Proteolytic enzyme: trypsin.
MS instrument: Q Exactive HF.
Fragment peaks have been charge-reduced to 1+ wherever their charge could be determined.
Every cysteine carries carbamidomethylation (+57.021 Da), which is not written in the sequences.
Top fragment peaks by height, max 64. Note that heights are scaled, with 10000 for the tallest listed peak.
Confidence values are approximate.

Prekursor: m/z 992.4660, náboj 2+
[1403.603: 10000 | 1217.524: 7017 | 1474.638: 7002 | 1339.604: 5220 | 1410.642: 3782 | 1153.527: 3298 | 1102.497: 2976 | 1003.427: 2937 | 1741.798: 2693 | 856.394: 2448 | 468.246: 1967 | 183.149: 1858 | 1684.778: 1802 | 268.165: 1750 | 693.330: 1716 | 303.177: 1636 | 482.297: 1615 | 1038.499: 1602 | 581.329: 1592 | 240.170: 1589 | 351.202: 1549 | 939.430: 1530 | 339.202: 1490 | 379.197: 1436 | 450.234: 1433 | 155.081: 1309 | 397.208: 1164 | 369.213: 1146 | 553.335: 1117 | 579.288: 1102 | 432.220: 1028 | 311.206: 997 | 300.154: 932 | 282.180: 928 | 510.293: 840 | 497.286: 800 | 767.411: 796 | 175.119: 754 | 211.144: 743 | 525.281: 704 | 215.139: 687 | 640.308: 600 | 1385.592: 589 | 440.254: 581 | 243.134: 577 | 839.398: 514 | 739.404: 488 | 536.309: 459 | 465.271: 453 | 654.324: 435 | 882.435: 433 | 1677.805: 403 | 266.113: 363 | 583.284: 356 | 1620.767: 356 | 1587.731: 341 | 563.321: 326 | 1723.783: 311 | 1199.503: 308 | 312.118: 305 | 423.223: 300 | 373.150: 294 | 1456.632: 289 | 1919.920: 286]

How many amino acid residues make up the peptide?
It has 16 residues.

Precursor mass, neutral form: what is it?
A neutral mass of 1982.917 Da follows from (m/z − 1.00728) × 2.

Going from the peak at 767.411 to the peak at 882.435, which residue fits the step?
Taking the difference yields 115.024, in agreement with aspartate (D), residue mass 115.027.

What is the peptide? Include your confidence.
1. LEGPIAWDVM[Oxidation]YNFEQR (99%)

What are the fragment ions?
155.081 [int. GP], 175.119 [y1+], 183.149 [int. PI-CO], 211.144 [int. PI], 215.139 [a2+], 243.134 [b2+], 268.165 [int. GPI], 282.180 [int. PIA], 300.154 [b3+], 303.177 [y2+], 339.202 [int. GPIA], 369.213 [a4+], 373.150 [int. AWD], 379.197 [b4-H2O+], 397.208 [b4+], 432.220 [y3+], 482.297 [a5+], 510.293 [b5+], 553.335 [a6+], 563.321 [b6-H2O+], 579.288 [y4+], 581.329 [b6+], 583.284 [int. PIAWD], 693.330 [y5+], 767.411 [b7+], 856.394 [y6+], 882.435 [b8+], 939.430 [y7-CH4SO+], 1003.427 [y7+], 1038.499 [y8-CH4SO+], 1102.497 [y8+], 1153.527 [y9-CH4SO+], 1199.503 [y9-H2O+], 1217.524 [y9+], 1339.604 [y10-CH4SO+], 1385.592 [y10-H2O+], 1403.603 [y10+], 1410.642 [y11-CH4SO+], 1456.632 [y11-H2O+], 1474.638 [y11+], 1587.731 [y12+], 1677.805 [y14-CH4SO+], 1684.778 [y13+], 1723.783 [y14-H2O+], 1741.798 [y14+]

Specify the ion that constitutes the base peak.
What appears at m/z 1403.603 is y10+, namely the last 10 residues (WDVMYNFEQR), charge 1+.

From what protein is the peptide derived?
Phospholipase D alpha 1 (PLDALPHA1, Q38882), residues 412 to 427; it is shared, with other genes numbering 2.